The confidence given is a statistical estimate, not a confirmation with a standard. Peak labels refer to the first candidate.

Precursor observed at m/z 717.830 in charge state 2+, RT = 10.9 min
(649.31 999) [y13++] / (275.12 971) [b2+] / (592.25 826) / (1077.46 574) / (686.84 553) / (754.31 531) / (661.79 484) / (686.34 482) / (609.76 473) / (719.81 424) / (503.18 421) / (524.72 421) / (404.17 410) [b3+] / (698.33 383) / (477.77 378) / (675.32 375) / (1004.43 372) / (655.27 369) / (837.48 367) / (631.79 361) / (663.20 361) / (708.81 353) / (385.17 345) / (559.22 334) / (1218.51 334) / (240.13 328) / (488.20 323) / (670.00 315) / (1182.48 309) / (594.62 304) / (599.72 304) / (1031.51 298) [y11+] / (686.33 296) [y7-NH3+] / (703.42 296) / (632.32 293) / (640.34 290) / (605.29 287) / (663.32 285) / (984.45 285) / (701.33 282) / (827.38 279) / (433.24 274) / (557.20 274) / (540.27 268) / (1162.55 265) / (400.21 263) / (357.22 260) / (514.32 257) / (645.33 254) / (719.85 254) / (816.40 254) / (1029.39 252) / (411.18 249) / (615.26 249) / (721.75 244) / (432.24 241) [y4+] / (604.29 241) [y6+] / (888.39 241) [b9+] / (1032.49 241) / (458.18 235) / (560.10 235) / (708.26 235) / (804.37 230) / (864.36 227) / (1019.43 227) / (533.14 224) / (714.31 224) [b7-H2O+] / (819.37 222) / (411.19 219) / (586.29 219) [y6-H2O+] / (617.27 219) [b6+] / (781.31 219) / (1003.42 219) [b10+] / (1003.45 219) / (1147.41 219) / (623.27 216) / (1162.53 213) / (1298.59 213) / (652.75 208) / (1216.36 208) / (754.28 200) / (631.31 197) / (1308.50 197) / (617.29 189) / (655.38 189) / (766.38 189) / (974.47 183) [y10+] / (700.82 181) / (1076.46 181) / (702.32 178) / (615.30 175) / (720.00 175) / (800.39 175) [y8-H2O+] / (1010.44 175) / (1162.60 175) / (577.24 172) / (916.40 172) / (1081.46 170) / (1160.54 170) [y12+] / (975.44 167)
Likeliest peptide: HHEGGVDVGDVDAK 99%
Modifications: none
Molecular formula: C59H91N19O23
Intensity explained: 17%
Cleavages seen: 8 of 13
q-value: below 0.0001
From protein: ATP-citrate synthase (ACLY, P53396)
Residues: 135-148
Species: Homo sapiens
Measured neutral mass: 1433.645 Da
Cleavage: one end was not made by the enzyme
Stretches of unproven order: G5-V6, D7-V8, V11-K14

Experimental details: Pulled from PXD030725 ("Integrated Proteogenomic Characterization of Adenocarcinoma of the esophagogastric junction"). The biological material was derived from Homo sapiens. Sample conditions: material: esophagogastric junction tissue. Enzymatic digestion was performed using trypsin. Instrument for these spectra: autoflex.